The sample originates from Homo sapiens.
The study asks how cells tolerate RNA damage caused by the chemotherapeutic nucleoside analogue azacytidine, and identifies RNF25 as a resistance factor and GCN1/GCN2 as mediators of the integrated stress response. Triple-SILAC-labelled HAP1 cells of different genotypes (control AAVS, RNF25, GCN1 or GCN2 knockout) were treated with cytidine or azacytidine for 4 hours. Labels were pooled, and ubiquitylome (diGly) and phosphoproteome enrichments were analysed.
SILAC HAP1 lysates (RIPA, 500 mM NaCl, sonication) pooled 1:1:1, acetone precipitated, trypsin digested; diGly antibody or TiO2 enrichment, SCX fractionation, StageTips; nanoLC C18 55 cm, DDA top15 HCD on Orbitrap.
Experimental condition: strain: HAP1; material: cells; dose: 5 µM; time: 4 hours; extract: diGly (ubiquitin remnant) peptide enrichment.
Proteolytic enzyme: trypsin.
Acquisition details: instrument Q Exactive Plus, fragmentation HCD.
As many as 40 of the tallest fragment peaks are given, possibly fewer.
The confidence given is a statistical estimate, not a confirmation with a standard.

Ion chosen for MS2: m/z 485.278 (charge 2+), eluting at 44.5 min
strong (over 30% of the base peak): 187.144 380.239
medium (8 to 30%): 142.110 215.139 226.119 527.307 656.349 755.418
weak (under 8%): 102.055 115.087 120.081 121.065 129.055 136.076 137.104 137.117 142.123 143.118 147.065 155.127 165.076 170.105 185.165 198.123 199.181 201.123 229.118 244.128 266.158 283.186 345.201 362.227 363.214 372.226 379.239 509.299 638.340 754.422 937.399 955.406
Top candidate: TLVEFPQK[+8.0142]
Chance of being right: 99%
Modifications: a heavy SILAC label on K8; Chemical formula: C39[13C]6H72N8[15N]2O13; Calculated monoisotopic mass: 968.5422 Da; Explained intensity: 77%; Cleavages seen: 6 of 7; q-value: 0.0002; Protein: Isoform 2 of NADH dehydrogenase [ubiquinone] flavoprotein 3, mitochondrial (NDUFV3, P56181-2); Protein positions: 120-127; Precursor neutral mass: 968.541 Da; Residues whose order the peaks leave open: T1-L2
Fragment ions: 155.127 [y1]; 283.186 [y2]; 380.239 [y3]; 527.307 [y4]; 656.349 [y5]; 755.418 [y6]; 215.139 [b2]; 137.117 [y1-H2O]; 266.158 [y2-NH3]; 362.227 [y3-H2O]; 363.214 [y3-NH3]; 509.299 [y4-H2O]; 638.340 [y5-H2O]; 187.144 [a2]; 198.123 [int. PQ-CO]; 201.123 [int. VE-CO]; 226.119 [int. PQ]; 229.118 [int. VE]; 102.055 [immonium E]; 120.081 [immonium F]